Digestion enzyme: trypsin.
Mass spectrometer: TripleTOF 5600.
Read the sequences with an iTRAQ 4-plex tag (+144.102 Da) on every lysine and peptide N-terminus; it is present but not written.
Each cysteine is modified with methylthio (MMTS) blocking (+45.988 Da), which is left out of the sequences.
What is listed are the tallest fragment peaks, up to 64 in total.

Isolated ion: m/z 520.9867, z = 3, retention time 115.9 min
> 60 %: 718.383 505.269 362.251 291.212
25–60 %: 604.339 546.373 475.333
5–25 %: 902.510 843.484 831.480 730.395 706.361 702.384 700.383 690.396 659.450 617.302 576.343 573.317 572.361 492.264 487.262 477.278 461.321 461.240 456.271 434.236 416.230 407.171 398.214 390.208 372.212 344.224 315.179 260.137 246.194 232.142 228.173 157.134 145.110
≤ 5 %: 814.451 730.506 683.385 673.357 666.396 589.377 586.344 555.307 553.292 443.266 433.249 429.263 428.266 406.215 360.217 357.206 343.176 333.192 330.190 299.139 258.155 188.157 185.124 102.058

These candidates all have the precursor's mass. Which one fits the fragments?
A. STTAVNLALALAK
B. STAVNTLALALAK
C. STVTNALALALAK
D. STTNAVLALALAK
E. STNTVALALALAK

Choose A, STTAVNLALALAK.

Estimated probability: 99%
Labelled peaks:
145.110	tag ion
232.142	b_1
291.212	y_1
315.179	b_2-H2O
333.192	b_2
362.251	y_2
416.230	b_3-H2O
434.236	b_3
475.333	y_3
477.278	a_4
487.262	b_4-H2O
505.269	b_4
546.373	y_4
576.343	a_5
604.339	b_5
659.450	y_5
700.383	b_6-H2O
718.383	b_6
730.506	y_6
814.451	b_7-NH3
831.480	b_7
902.510	b_8